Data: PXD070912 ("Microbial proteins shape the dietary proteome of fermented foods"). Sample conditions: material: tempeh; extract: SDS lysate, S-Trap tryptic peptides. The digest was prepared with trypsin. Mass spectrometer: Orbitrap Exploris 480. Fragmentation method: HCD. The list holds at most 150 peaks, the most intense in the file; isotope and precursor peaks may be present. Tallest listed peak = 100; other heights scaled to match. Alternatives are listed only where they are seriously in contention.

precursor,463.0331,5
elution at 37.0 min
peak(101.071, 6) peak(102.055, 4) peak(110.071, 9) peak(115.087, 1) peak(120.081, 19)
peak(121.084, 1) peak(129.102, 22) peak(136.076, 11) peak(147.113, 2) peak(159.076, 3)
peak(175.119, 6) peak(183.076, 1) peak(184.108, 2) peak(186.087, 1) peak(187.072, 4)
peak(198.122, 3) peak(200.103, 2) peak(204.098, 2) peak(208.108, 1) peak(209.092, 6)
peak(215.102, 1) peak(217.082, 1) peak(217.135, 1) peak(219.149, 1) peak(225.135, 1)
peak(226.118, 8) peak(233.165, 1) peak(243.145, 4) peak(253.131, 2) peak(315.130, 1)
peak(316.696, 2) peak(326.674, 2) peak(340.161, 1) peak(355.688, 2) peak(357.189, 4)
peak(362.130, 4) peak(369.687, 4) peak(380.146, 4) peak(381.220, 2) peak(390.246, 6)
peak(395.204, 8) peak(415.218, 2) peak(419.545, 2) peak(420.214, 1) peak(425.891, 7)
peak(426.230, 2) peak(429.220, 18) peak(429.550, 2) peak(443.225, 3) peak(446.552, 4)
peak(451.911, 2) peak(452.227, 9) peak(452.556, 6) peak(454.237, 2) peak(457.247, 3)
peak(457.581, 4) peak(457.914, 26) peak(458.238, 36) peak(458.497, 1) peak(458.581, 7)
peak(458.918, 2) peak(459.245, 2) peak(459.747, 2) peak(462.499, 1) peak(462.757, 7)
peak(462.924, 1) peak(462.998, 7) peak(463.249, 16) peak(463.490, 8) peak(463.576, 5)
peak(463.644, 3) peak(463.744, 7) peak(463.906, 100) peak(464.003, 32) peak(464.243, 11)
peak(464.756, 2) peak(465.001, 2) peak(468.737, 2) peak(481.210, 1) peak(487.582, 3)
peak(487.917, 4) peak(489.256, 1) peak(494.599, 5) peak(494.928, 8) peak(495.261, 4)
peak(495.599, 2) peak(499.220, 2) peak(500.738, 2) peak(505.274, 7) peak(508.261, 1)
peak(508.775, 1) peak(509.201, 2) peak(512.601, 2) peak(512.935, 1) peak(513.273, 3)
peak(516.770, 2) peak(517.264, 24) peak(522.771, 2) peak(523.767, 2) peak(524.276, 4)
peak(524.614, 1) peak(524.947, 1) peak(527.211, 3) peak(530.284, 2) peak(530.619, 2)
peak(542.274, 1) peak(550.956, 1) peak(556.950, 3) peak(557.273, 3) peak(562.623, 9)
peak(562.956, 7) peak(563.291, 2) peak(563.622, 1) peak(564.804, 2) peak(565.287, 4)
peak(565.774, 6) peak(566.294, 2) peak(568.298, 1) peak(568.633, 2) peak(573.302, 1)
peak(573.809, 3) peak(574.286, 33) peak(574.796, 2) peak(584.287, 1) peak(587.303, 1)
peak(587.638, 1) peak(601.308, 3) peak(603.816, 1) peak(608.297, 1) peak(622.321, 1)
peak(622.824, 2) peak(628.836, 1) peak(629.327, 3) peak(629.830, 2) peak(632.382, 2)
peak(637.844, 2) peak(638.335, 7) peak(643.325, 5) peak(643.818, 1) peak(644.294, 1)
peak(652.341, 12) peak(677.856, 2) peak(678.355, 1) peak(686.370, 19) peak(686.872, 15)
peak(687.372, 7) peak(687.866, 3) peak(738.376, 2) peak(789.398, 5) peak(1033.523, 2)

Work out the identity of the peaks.
147.11 = y1 | 632.38 = y6 | 316.70 = y6(2+) | 381.22 = y7(2+) | 573.81 = y10(2+) | 637.84 = y11(2+) | 686.37 = y12(2+) | 457.91 = y12(3+) | 524.28 = y14(3+) | 562.62 = y15(3+) | 217.08 = b2 | 380.15 = b3 | 527.21 = b4 | 129.10 = y1-18 | 564.80 = y10-18(2+) | 628.84 = y11-18(2+) | 629.33 = y11-17(2+) | 677.86 = y12-17(2+) | 362.13 = b3-18 | 509.20 = b4-18 | 102.06 = a1 | 499.22 = a4 | 315.13 = int. DAQ | 101.07 = Q immonium | 120.08 = F immonium | 136.08 = Y immonium | 121.08 = F immonium isotope | 524.61 = y14(3+) isotope | 524.95 = y14(3+) 2nd isotope | 562.96 = y15(3+) isotope | 563.29 = y15(3+) 2nd isotope | 563.62 = y15(3+) 3rd isotope | 629.83 = y11-17(2+) isotope | 678.36 = y12-17(2+) isotope | 686.87 = y12(2+) isotope | 687.37 = y12(2+) 2nd isotope

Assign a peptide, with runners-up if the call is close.
ESYFVDAQPQQKEEGSKGRK
Confidence: firm